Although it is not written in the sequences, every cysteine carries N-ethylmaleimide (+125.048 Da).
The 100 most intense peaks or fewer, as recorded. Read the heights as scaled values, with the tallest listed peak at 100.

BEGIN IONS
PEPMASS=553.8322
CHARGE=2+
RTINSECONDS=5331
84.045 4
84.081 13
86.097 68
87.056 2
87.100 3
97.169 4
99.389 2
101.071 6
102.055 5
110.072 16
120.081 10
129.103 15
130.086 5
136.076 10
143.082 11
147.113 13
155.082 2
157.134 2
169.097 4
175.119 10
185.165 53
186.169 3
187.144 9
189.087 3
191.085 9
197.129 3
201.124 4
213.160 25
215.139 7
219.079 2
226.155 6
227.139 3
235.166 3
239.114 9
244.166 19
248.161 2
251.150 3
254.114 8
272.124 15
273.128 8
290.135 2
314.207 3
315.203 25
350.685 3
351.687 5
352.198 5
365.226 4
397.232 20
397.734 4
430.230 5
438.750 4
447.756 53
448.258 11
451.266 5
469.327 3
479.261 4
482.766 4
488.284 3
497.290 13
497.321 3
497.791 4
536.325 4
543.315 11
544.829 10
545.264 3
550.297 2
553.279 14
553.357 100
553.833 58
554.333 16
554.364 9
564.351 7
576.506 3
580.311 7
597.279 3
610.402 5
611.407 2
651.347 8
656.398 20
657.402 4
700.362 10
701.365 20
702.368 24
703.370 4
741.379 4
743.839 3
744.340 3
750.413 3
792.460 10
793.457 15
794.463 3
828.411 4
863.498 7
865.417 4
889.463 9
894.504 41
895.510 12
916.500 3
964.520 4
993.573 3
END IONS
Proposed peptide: IVTHLLDAPK
Match confidence: 99%
Modified residues: none
Precursor error: +0.3 ppm
Protein: RNA helicase (Mtr4, Q9Y134)
Assigned peaks: y1+ 147.11; y2+ 244.17; y3+ 315.20; y4+ 430.23; y5+ 543.32; y6+ 656.40; y7+ 793.46; y7++ 397.23; y8+ 894.50; y8++ 447.76; y9+ 993.57; y9++ 497.29; b2+ 213.16; b3+ 314.21; b4+ 451.27; b5+ 564.35; b7+ 792.46; b8+ 863.50; y1-H2O+ 129.10; y1-NH3+ 130.09; y2-H2O+ 226.16; y2-NH3+ 227.14; y8-H2O++ 438.75; y9-H2O++ 488.28; a2+ 185.17; parent-H2O++ 544.83; parent++ 553.83; int(AP) 169.10; int(VT) 201.12; int(TH) 239.11; int(HL) 251.15; int(THL) 352.20; int(HLLD) 479.26; imm. K-NH3 84.08; imm. L/I 86.10; imm. H 110.07; imm. L/I isotope 87.10; a2+ isotope 186.17; y7++ isotope 397.73; y8++ isotope 448.26; y9++ isotope 497.79; parent++ isotope 554.33; y6+ isotope 657.40; y7+ isotope 794.46; y8+ isotope 895.51

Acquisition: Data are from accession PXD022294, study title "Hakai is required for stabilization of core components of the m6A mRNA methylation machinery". The origin of the sample is Drosophila melanogaster. Protease used: trypsin. Instrument = Q Exactive Plus; fragmentation = HCD.